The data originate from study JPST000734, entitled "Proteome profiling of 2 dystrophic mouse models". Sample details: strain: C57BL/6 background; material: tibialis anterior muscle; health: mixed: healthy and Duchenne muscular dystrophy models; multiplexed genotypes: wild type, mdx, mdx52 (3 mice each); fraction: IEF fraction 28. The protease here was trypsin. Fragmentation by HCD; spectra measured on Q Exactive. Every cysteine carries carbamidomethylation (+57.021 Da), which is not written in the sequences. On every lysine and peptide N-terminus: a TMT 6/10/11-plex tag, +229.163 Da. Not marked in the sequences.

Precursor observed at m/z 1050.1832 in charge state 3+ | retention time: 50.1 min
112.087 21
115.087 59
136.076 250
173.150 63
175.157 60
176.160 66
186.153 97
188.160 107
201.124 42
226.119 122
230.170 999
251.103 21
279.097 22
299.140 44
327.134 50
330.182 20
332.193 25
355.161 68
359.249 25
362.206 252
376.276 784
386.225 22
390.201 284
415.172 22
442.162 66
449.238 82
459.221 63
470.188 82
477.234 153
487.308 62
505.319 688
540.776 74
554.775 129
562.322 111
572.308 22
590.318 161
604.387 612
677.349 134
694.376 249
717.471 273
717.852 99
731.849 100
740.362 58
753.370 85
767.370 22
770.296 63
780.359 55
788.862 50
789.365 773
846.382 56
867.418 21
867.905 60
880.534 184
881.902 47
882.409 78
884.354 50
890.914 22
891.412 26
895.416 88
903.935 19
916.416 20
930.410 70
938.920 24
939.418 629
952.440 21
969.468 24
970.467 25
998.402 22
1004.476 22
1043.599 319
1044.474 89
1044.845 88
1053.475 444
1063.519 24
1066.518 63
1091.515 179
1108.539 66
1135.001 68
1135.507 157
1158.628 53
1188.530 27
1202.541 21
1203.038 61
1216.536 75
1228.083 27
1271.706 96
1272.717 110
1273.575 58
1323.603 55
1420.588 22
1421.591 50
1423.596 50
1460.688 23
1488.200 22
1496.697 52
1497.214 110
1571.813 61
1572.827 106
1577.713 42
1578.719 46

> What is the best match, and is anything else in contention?
CSLSW(diox)GRPQEDGGADIDYYIVEK
Probability: 0.90

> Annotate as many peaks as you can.
- intact tag, 230.170
- y(1), 376.276
- b(11)^2, 789.365
- y(2), 505.319
- b(15)^2, 939.418
- y(3), 604.387
- b(17)^2, 1053.475
- y(6), 1043.599
- b(1), 390.201
- y(4), 717.471
- a(1), 362.206
- imm. Y, 136.076
- y(5), 880.534
- b(7)-NH3, 1091.515
- b(3), 590.318
- b(18)^2 iso1, 1135.507
- b(2), 477.234
- b(4), 677.349
- b(7)^2, 554.775
- int. PQ, 226.119
- a(3), 562.322
- y(8) iso1, 1272.717
- y(12) iso1, 1572.827
- b(10)^2, 731.849
- y(8), 1271.706
- b(17)-H2O^2, 1044.474
- b(5), 895.416
- int. PQED, 470.188
- a(2), 449.238
- b(14)^2 iso1, 882.409
- b(19)^2, 1216.536
- b(15)-H2O^2, 930.410
- int. PQE, 355.161
- b(18)^2, 1135.001
- b(7), 1108.539
- int. DYY, 442.162
- b(2)-H2O, 459.221
- y(2)-H2O, 487.308
- y(12), 1571.813
- b(13)^2, 846.382
- b(11)-H2O^2, 780.359
- y(7), 1158.628
- int. YY, 327.134
- b(14)^2, 881.902
- b(11) iso1, 1578.719
- int. YY-CO, 299.140
- b(11), 1577.713
- int. SL, 201.124
- y(19)-NH3^2, 1228.083
- y(1)-NH3, 359.249
- int. DY, 279.097
- b(3)-H2O, 572.308
- int. DY-CO, 251.103
- b(6), 952.440
- imm. R-NH3, 112.087
- a(5), 867.418

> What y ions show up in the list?
y1, y2, y3, y4, y5, y6, y7, y8 and y12.

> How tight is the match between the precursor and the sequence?
The mass error is +1.7 ppm, as the calculated m/z is 1050.1814.

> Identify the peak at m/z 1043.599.
Ion y(6) is the peak at m/z 1043.599: the last 6 residues (YYIVEK), charge 1+.

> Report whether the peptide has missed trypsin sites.
Missed cleavages: none.